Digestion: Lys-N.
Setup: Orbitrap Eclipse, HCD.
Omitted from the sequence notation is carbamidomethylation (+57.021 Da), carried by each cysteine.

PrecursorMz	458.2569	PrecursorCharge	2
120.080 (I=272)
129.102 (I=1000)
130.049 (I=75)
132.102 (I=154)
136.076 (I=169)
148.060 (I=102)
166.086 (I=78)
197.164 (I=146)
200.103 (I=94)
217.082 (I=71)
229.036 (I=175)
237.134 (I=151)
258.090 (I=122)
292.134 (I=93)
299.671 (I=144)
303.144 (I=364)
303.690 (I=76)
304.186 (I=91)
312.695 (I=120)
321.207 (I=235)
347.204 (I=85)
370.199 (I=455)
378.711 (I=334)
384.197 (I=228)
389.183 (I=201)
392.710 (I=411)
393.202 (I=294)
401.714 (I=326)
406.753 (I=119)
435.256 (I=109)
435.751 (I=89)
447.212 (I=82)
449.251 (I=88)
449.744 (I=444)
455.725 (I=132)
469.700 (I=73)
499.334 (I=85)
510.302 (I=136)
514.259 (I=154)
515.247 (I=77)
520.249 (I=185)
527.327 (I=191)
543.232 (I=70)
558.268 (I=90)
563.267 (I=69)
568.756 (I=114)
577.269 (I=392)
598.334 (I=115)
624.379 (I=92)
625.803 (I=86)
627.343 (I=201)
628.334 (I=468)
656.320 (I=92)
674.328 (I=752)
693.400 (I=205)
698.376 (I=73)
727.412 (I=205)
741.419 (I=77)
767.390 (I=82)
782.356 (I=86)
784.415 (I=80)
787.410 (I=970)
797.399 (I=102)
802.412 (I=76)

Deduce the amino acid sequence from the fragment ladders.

Precursor neutral mass is 914.499 Da (m/z 458.2569, charge state 2+).

y ions in order from the C-terminus, measured from water plus a proton (19.018):
y1 132.102: +113.084 = L/I
y2 292.134: +160.032 = C(+57.02)
y3 389.183: +97.049 = P
y5 674.328: +285.145 = maybe E + R, or V + W; order not shown
y6 787.410: +113.082 = L/I
Delta (MH+ - last y): 128.10 = K

b series, N-terminal residue first, counted from a proton (1.007):
b 527.327: +526.320 = a gap (residues unknown)
b 624.379: +97.052 = P
b 784.415: +160.036 = C(+57.02)
From: last b ion; to: whole peptide (MH+ - H2O); difference: 113.08 = L/I

Sequence with mass gaps: KL[gap 285.145]PCL. L stands for leucine or isoleucine, which have the same mass.

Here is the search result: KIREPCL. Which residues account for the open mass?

Gap 285.145 -> RE (285.144)
Peptide mass: 914.501 Da (calculated).

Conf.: confident, 98%
Annotated peaks: 132.102 -> y1+; 292.134 -> y2+; 389.183 -> y3+; 674.328 -> y5+; 787.410 -> y6+; 527.327 -> b4+; 624.379 -> b5+; 312.695 -> b5++; 784.415 -> b6+; 392.710 -> b6++; 656.320 -> y5-H2O+; 510.302 -> b4-NH3+; 303.690 -> b5-H2O++; 304.186 -> b5-NH3++; 767.390 -> b6-NH3+; 384.197 -> b6-NH3++; 499.334 -> a4+; 449.251 -> precursor-H2O++; 449.744 -> precursor-NH3++; 543.232 -> internal-REPC